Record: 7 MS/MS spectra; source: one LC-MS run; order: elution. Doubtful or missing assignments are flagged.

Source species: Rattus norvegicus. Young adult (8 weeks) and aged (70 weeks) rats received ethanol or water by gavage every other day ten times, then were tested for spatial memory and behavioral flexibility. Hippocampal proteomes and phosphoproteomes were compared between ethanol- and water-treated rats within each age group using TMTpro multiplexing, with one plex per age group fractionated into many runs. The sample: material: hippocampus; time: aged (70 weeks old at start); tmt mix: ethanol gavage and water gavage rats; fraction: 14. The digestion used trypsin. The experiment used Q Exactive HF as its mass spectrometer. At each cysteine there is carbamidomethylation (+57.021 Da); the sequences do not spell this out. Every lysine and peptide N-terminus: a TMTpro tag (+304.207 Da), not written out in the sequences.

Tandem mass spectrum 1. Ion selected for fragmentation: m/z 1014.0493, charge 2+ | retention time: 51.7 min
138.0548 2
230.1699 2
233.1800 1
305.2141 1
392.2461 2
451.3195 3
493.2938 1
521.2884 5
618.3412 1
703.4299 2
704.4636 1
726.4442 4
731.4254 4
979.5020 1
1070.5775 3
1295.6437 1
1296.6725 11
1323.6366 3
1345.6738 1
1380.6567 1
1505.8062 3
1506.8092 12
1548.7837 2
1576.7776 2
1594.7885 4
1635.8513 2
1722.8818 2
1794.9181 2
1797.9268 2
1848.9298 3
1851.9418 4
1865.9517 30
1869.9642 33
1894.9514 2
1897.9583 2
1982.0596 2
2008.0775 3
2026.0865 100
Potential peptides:
- SEPIPETNEGPVK + a sodium ion in place of a proton (+21.982 Da) (site open): 0.90
Protein's organism: Rattus norvegicus; Measured neutral mass: 2026.084 Da
Marked peaks:
138.0548 2 ?
230.1699 2 ?
233.1800 1 ?
305.2141 1 intact tag
392.2461 2 b1+
451.3195 3 y1+
493.2938 1 a2+
521.2884 5 b2+
618.3412 1 b3+
703.4299 2 a4+
704.4636 1 y4+
726.4442 4 ?
731.4254 4 b4+
979.5020 1 b6+
1070.5775 3 ?
1295.6437 1 a9+
1296.6725 11 y9+
1323.6366 3 b9+
1345.6738 1 ?
1380.6567 1 b10+
1505.8062 3 ?
1506.8092 12 y11+
1548.7837 2 a12+
1576.7776 2 b12+
1594.7885 4 ?
1635.8513 2 y12+
1722.8818 2 ?
1794.9181 2 ?
1797.9268 2 ?
1848.9298 3 ?
1851.9418 4 ?
1865.9517 30 ?
1869.9642 33 ?
1894.9514 2 ?
1897.9583 2 ?
1982.0596 2 ?
2008.0775 3 ?
2026.0865 100 ?

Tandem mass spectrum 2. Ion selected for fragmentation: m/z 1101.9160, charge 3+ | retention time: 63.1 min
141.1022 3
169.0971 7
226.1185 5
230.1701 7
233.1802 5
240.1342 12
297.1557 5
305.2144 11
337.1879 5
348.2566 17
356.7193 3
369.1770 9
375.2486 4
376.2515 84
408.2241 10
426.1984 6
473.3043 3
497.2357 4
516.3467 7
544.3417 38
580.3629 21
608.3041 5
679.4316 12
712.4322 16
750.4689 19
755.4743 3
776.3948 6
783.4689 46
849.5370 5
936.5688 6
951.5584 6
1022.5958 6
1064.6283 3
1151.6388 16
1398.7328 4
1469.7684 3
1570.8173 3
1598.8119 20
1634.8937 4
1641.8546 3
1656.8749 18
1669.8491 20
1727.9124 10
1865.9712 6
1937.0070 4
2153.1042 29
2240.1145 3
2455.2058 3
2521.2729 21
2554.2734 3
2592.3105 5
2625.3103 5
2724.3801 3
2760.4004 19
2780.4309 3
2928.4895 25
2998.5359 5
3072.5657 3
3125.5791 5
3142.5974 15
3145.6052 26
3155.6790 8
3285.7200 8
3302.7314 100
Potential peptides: unassigned
Measured neutral mass: 3302.726 Da

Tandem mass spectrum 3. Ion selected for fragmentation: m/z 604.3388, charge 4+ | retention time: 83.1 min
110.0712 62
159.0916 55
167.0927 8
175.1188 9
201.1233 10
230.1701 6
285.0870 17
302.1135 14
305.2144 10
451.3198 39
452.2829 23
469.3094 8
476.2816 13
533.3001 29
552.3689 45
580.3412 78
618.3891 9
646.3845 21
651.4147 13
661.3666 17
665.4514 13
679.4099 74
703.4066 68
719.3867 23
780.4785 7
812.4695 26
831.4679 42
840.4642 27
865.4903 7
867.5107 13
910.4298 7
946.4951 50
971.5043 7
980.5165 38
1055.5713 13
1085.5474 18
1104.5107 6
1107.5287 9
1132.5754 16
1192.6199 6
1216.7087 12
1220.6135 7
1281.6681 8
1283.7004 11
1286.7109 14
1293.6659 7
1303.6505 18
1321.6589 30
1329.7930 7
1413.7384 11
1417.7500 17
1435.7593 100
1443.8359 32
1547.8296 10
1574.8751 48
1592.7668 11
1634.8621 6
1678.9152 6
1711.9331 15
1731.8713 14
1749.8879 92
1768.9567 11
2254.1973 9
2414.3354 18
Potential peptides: not identified
Measured neutral mass: 2413.326 Da

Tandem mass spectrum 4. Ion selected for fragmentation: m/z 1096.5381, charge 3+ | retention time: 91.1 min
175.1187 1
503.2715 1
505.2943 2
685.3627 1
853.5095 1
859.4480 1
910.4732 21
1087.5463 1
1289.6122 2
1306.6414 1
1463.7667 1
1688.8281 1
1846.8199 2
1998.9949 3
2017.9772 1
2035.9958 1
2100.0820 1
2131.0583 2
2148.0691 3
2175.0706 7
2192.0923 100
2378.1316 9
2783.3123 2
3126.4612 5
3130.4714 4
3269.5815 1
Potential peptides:
- AEPQELLQLDGYTVDYTDPQPGLEGGR + a sodium ion in place of a proton (+21.982 Da) (site open): 0.40
- something else: 0.60
Measured neutral mass: 3286.592 Da
Marked peaks:
175.1187 1 y1+
503.2715 1 ?
505.2943 2 b2+
685.3627 1 y7+
853.5095 1 ?
859.4480 1 b5+
910.4732 21 y9+
1087.5463 1 ?
1289.6122 2 y12+
1306.6414 1 ?
1463.7667 1 b10+
1688.8281 1 ?
1846.8199 2 ?
1998.9949 3 b15+
2017.9772 1 ?
2035.9958 1 ?
2100.0820 1 ?
2131.0583 2 ?
2148.0691 3 ?
2175.0706 7 ?
2192.0923 100 ?
2378.1316 9 b18+
2783.3123 2 y25+
3126.4612 5 ?
3130.4714 4 ?
3269.5815 1 ?

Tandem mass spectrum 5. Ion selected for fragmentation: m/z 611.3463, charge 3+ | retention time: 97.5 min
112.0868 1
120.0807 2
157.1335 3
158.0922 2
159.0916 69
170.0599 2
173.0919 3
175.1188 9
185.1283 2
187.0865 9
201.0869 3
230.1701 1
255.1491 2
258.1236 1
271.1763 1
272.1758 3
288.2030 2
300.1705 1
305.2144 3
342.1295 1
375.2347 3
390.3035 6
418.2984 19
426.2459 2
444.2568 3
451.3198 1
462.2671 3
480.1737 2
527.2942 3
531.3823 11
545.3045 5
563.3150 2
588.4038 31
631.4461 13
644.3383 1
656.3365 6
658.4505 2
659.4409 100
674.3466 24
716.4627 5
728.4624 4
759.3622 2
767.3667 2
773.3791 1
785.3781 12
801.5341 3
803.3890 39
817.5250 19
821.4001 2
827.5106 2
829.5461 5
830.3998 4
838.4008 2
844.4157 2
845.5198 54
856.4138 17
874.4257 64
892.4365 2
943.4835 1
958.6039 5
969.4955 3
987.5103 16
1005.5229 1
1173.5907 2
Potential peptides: no reliable match
Measured neutral mass: 1831.017 Da

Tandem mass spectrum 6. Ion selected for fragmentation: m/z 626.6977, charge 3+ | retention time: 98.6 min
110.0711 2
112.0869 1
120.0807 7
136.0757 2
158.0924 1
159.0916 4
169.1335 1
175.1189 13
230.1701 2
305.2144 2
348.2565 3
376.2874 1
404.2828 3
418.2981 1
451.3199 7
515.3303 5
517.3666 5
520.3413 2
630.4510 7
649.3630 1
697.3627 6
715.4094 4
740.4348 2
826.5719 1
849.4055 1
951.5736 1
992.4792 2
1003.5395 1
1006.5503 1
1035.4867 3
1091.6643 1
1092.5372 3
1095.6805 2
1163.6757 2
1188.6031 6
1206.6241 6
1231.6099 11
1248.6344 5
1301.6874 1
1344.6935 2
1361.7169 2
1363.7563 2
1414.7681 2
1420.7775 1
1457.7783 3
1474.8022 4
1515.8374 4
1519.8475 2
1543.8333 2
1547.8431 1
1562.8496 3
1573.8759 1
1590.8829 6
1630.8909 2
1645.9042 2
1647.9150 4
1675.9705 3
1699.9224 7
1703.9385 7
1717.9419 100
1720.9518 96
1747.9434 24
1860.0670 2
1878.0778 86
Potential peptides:
- VLLPVWEAEGLGLR + a sodium ion in place of a proton (+21.982 Da) (site open): 0.90
Protein's organism: Rattus norvegicus; Measured neutral mass: 1877.071 Da
Marked peaks:
110.0711 2 ?
112.0869 1 immonium R-NH3
120.0807 7 ?
136.0757 2 ?
158.0924 1 y1-NH3+
159.0916 4 immonium W
169.1335 1 ?
175.1189 13 y1+
230.1701 2 ?
305.2144 2 intact tag
348.2565 3 ?
376.2874 1 a1+
404.2828 3 b1+
418.2981 1 ?
451.3199 7 ?
515.3303 5 y5+
517.3666 5 b2+
520.3413 2 ?
630.4510 7 b3+
649.3630 1 ?
697.3627 6 ?
715.4094 4 y7+
740.4348 2 ?
826.5719 1 b5+
849.4055 1 y8-NH3+
951.5736 1 ?
992.4792 2 ?
1003.5395 1 ?
1006.5503 1 ?
1035.4867 3 y9-NH3+
1091.6643 1 ?
1092.5372 3 ?
1095.6805 2 ?
1163.6757 2 b7+
1188.6031 6 ?
1206.6241 6 ?
1231.6099 11 y11-NH3+
1248.6344 5 y11+
1301.6874 1 ?
1344.6935 2 y12-NH3+
1361.7169 2 y12+
1363.7563 2 b9+
1414.7681 2 ?
1420.7775 1 b10+
1457.7783 3 y13-NH3+
1474.8022 4 y13+
1515.8374 4 b11-H2O+
1519.8475 2 ?
1543.8333 2 ?
1547.8431 1 ?
1562.8496 3 ?
1573.8759 1 ?
1590.8829 6 b12+
1630.8909 2 ?
1645.9042 2 ?
1647.9150 4 ?
1675.9705 3 ?
1699.9224 7 ?
1703.9385 7 ?
1717.9419 100 ?
1720.9518 96 ?
1747.9434 24 ?
1860.0670 2 ?
1878.0778 86 precursor+

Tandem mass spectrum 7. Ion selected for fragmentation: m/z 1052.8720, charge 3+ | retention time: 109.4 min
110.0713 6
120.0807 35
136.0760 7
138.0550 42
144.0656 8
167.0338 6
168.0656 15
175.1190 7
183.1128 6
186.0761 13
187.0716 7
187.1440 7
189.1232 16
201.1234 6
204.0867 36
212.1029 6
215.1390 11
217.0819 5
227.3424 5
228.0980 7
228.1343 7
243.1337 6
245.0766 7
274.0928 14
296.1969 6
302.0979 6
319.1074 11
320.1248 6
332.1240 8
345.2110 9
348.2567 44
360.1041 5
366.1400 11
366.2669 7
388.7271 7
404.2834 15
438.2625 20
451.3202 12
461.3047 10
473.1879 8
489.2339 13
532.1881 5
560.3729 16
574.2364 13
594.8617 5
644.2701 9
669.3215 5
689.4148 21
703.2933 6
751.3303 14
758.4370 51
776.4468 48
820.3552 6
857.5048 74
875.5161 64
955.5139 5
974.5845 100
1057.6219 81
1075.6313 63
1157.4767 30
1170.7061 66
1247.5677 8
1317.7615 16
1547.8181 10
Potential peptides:
- GVVESVVTIEDDFITVVQTTTDEGELG: 0.90
Chemical formula: C131[13C]7H223N29[15N]2O52; Theoretical neutral mass: 3155.5934 Da; Precursor mass error: +0.2 ppm; Matched intensity: 63%; Backbone bonds with an ion: 10 of 26; Protein's organism: Rattus norvegicus; Measured neutral mass: 3155.594 Da; Termini: one end was not made by the enzyme
Marked peaks:
110.0713 6 ?
120.0807 35 immonium F
136.0760 7 ?
138.0550 42 ?
144.0656 8 ?
167.0338 6 ?
168.0656 15 ?
175.1190 7 ?
183.1128 6 int VT-H2O
186.0761 13 ?
187.0716 7 int EG
187.1440 7 int TI-CO
189.1232 16 y2+
201.1234 6 int VT
204.0867 36 ?
212.1029 6 ?
215.1390 11 int TI
217.0819 5 int ES
227.3424 5 ?
228.0980 7 ?
228.1343 7 int VQ
243.1337 6 int IE
245.0766 7 int ED
274.0928 14 ?
296.1969 6 ?
302.0979 6 int DEG
319.1074 11 ?
320.1248 6 ?
332.1240 8 ?
345.2110 9 ?
348.2567 44 ?
360.1041 5 int EDD
366.1400 11 ?
366.2669 7 ?
388.7271 7 ?
404.2834 15 ?
438.2625 20 ?
451.3202 12 ?
461.3047 10 b2+
473.1879 8 int IEDD
489.2339 13 ?
532.1881 5 ?
560.3729 16 b3+
574.2364 13 ?
594.8617 5 ?
644.2701 9 ?
669.3215 5 ?
689.4148 21 b4+
703.2933 6 ?
751.3303 14 ?
758.4370 51 b5-H2O+
776.4468 48 b5+
820.3552 6 ?
857.5048 74 b6-H2O+
875.5161 64 b6+
955.5139 5 ?
974.5845 100 b7+
1057.6219 81 b8-H2O+
1075.6313 63 b8+
1157.4767 30 ?
1170.7061 66 b9-H2O+
1247.5677 8 ?
1317.7615 16 b10+
1547.8181 10 b12+